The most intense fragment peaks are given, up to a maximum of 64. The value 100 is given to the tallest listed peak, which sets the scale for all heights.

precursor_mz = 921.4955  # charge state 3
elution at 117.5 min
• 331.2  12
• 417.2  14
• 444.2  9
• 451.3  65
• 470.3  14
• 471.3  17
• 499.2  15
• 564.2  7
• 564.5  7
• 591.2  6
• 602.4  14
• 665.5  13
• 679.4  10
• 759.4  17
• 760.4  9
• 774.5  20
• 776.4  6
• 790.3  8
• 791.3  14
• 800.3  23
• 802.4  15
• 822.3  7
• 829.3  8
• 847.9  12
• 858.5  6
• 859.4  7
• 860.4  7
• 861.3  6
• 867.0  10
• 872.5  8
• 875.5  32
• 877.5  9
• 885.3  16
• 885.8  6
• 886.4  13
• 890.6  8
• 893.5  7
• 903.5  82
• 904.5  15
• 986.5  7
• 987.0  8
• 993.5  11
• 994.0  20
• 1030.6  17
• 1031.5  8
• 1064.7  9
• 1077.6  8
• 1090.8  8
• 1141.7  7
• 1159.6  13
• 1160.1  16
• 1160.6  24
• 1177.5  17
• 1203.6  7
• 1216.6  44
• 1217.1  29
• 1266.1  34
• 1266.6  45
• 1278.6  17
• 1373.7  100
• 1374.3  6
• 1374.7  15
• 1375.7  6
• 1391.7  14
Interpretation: [TMTpro]-ELASAVSQLTADIEGTIDEAIVGR
Probability: 0.90
Could also be: -
Modifications: a TMTpro tag on the N-terminus
Molecular formula: C112[13C]7H201N29[15N]2O43
Precursor mass error: -0.8 ppm
Matched intensity: 26%
Species: Streptomyces formicae
Measured neutral mass: 2761.465 Da
Residues whose order the peaks leave open: E1-A5, S7-Q8, T10-I13, G15-T16, D18-A20, G23-R24
Ions assigned: 331.2: y3; 444.2: y4; 759.4: y7; 760.4: y7 isotope; 776.4: b5; 802.4: b13(2+); 867.0: b14(2+); 872.5: y8; 875.5: b6; 1030.6: y10; 1031.5: y10 isotope; 1090.8: b8; 1141.7: y11-H2O; 1159.6: y11; 1160.1: b20(2+); 1203.6: b9; 1216.6: b21(2+); 1266.6: b22(2+)

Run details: The sample derives from Streptomyces formicae. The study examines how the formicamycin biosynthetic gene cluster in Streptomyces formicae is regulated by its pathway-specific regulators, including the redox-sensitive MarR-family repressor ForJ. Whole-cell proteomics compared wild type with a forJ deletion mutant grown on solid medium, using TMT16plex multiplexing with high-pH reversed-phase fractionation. Proteolytic enzyme: trypsin. Spectra were acquired by CID fragmentation; the instrument was Orbitrap Eclipse. Fragment m/z values are accurate only to about 0.5.